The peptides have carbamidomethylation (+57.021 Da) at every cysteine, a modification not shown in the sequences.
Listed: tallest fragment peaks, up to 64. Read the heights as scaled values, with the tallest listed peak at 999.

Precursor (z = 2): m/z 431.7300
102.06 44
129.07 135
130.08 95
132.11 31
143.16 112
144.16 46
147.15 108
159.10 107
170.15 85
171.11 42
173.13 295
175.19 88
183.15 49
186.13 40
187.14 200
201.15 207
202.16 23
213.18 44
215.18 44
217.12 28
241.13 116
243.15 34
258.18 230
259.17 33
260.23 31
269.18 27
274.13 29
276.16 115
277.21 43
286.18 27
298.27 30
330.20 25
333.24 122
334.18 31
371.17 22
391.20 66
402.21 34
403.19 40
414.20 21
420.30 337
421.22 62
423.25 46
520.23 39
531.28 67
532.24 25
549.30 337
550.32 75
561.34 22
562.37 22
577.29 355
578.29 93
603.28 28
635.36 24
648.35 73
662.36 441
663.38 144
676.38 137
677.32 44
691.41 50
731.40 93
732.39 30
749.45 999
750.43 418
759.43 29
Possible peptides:
- ISIESGEK (99%)
Modifications: none; Calculated monoisotopic mass: 861.4444 Da; Precursor error: +1.3 ppm; Share of listed intensity explained: 63%; From protein: Chemotaxis protein (Nmar_0445, A9A5E2); Protein's organism: Nitrosopumilus maritimus; Observed mass: 861.445 Da; Residues the ladder does not order: none
Interpreted peaks: y1 at 147.15, y2 at 276.16, y3 at 333.24, y4 at 420.30, y5 at 549.30, y6 at 662.36, y7 at 749.45, b2 at 201.15, y1-H2O at 129.07, y2-H2O at 258.18, y4-H2O at 402.21, y4-NH3 at 403.19, y5-H2O at 531.28, y7-H2O at 731.40, b2-H2O at 183.15, a2 at 173.13, a3 at 286.18, y4 isotope at 421.22, y5 isotope at 550.32, y6 isotope at 663.38, y7 isotope at 750.43

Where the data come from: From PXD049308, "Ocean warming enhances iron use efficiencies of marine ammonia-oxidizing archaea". The sample was prepared from Nitrosopumilus maritimus SCM1. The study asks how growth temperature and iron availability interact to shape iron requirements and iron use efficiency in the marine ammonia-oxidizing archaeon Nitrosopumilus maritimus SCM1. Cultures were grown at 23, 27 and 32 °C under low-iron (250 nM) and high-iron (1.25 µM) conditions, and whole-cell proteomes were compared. The sample: strain: SCM1; material: whole cells; medium: trace metal clean medium with 1 mM ammonia. The protease here was trypsin. Measurements were performed with Orbitrap Fusion as the instrument. MS2 resolution: low (0.5 m/z tolerance).